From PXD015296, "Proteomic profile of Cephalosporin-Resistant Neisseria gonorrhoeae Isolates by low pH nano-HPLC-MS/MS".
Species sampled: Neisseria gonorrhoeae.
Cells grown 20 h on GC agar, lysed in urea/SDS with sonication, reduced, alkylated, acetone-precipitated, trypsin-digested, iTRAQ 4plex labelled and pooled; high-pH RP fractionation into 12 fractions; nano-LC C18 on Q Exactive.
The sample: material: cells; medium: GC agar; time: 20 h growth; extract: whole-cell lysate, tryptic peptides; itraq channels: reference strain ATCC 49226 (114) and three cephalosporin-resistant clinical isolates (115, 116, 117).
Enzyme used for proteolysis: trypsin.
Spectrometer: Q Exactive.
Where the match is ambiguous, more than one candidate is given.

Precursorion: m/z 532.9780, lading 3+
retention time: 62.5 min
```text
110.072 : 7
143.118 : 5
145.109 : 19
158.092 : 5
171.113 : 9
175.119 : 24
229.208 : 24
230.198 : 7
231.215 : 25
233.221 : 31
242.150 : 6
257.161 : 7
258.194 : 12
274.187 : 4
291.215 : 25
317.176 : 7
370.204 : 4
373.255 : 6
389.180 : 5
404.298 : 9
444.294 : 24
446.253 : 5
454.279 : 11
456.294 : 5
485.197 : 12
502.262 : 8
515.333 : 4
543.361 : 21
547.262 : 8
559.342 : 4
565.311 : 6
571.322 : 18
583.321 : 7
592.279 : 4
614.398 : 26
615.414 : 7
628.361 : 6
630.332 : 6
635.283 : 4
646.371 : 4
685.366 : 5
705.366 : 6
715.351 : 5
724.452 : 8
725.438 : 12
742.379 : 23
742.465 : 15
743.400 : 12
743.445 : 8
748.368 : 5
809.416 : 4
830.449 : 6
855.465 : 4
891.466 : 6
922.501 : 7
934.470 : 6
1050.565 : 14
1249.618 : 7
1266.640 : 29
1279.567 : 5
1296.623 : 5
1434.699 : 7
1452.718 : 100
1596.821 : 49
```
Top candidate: (itraq4)-IPTDNGLQAVAVVR
Estimated confidence: very high, 99%
PTMs: an iTRAQ 4-plex tag on the N-terminus | Calculated monoisotopic mass: 1595.9117 Da | Matched intensity: 29% | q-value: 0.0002 | From protein: Probable cytosol aminopeptidase (pepA, A0A1D3FVX5) | Protein positions: 51-64 | Order not shown by the fragments: P2-T3
Marked peaks:
145.109: cleaved tag
158.092: y1-NH3
175.119: y1
230.198: a1
242.150: int. AVA
257.161: y2-NH3
258.194: b1
274.187: y2
373.255: y3
444.294: y4
456.294: b3
485.197: int. PTDNG
543.361: y5
571.322: b4
614.398: y6
685.366: b5
742.379: b6
855.465: b7